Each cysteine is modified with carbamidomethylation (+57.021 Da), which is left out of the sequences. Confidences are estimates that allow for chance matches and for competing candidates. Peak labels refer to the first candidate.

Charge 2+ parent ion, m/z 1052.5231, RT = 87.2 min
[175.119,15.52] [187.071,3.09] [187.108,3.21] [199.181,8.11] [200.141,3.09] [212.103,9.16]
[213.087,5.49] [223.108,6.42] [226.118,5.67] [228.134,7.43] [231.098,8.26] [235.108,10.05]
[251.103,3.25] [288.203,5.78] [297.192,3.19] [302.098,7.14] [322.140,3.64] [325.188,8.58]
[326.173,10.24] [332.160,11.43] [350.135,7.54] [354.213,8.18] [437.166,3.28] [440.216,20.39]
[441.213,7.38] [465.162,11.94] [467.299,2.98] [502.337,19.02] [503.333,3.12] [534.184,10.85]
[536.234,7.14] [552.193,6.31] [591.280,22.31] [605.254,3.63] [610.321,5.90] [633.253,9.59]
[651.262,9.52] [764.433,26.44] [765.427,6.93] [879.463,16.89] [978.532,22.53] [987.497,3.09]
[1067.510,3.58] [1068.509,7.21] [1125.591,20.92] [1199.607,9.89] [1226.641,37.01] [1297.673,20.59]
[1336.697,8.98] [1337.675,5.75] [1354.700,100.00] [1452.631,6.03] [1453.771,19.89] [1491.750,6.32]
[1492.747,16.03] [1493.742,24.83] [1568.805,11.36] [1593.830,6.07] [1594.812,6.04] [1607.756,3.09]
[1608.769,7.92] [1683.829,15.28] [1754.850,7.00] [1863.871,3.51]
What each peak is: 1354.700 y12 | 1226.641 y10 | 764.433 y6 | 978.532 y8 | 1125.591 y9 | 1297.673 y11 | 1453.771 y13 | 502.337 y4 | 879.463 y7 | 175.119 y1 | 1683.829 y15 | 465.162 internal YADD | 332.160 b3-H2O | 1568.805 y14 | 235.108 internal YA | 633.253 b6-H2O | 651.262 b6 | 1336.697 y12-H2O | 350.135 internal YAD | 228.134 internal VGA | 302.098 internal ADD | 536.234 b5 | 1754.850 y16 | 223.108 internal SY-CO | 288.203 y2 | 1337.675 y12-NH3 | 322.140 internal SYA | 437.166 internal SYAD | 251.103 internal SY | 187.108 b2 | 187.071 internal AD
First choice: VSYADDVGATFVDFDTLLR
Assignment confidence: 90%
Mods: none
Monoisotopic mass: 2103.0161 Da
Bond coverage: 15 of 18
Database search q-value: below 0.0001
Organism: Dreissena polymorpha
Order not fixed by the main ion series: V1-S2, F14-D15, T16-L17

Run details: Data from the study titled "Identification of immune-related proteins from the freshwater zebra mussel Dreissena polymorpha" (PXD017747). Origin (species): Dreissena polymorpha. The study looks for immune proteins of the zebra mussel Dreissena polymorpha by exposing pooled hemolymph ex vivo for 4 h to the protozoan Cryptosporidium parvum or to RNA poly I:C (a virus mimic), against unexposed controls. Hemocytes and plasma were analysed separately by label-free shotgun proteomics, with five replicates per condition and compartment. The peptides come from proteins digested with trypsin. Mass spectrometer: Q Exactive HF.